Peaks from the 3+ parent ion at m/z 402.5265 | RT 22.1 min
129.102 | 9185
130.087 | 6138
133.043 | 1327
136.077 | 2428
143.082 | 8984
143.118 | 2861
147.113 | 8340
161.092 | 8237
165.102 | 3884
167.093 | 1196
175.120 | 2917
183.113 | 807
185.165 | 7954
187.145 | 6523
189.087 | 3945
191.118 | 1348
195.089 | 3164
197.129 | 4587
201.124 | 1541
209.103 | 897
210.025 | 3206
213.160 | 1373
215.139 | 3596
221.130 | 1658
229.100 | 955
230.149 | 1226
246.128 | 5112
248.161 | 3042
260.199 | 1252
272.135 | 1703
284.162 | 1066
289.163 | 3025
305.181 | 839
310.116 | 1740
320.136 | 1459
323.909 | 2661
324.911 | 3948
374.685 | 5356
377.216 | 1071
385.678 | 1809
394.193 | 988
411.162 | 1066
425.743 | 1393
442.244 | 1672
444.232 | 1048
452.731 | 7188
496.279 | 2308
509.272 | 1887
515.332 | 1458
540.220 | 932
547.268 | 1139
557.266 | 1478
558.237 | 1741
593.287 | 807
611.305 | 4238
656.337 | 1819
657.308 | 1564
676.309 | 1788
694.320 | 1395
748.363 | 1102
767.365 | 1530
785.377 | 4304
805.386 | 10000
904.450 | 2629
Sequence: FC(+57.02)IEVDHASK (very likely, 90%)
Chemical formula: C52H80N14O17S
Calculated monoisotopic mass: 1204.5547 Da
Bond coverage: 6 of 9
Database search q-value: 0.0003
Observed mass: 1204.558 Da
Fragment matches: 129.102 (y1-H2O+) | 130.087 (y1-NH3+) | 133.043 (Imm-C(cam)) | 147.113 (y1+) | 305.181 (y3+) | 442.244 (y4+) | 557.266 (y5+) | 656.337 (y6+) | 767.365 (y7-H2O+) | 785.377 (y7+)

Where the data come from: Sample details: organism: Plasmodium falciparum; strain: NF54; extract: streptavidin pull-down of biotinylated proteins; method: nanoLC-MS/MS Orbitrap Exploris 480 DDA positive mode. The protease here was trypsin. Precursor fragmentation: HCD.